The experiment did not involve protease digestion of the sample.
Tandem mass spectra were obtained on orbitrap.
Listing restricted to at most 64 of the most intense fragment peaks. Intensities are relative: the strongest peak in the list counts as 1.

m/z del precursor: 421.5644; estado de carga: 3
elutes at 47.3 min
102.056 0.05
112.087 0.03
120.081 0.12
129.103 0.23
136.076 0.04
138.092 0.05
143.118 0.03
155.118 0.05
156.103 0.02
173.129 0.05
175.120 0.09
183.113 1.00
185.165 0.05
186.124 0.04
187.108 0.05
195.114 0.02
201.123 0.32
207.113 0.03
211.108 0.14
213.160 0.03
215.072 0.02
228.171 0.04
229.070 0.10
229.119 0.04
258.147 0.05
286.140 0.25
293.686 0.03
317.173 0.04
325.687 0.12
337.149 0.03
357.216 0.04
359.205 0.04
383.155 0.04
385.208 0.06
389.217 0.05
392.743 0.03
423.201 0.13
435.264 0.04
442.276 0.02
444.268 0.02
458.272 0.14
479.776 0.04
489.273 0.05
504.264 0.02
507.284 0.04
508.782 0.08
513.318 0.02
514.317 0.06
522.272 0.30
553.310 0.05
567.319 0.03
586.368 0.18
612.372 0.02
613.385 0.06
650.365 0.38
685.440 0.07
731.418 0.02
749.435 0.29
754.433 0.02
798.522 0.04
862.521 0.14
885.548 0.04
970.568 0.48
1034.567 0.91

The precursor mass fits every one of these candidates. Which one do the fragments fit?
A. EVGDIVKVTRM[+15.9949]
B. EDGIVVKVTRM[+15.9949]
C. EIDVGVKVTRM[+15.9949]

Option A, EVGDIVKVTRM[+15.9949]. How many b and y ions match? 11 for A, 6 for B and 6 for C.

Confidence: almost certain
Fragment assignments: 102.06 is a1; 112.09 is imm R-NH3; 185.17 is int IV-CO; 201.12 is a2; 211.11 is b2-H2O; 213.16 is int IV; 228.17 is int VK; 229.12 is b2; 258.15 is a3; 286.14 is b3; 293.69 is y5-CH4SO²⁺; 317.17 is y5-NH3²⁺; 325.69 is y5²⁺; 359.21 is y3-CH4SO; 383.16 is b4-H2O; 385.21 is int VGDI; 423.20 is y3; 458.27 is y4-CH4SO; 489.27 is y8²⁺; 504.26 is y4-H2O; 508.78 is y9-H2O²⁺; 522.27 is y4; 567.32 is y10²⁺; 586.37 is y5-CH4SO; 650.37 is y5; 685.44 is y6-CH4SO; 731.42 is y6-H2O; 749.44 is y6; 798.52 is y7-CH4SO; 862.52 is y7; 970.57 is y9-CH4SO; 1034.57 is y9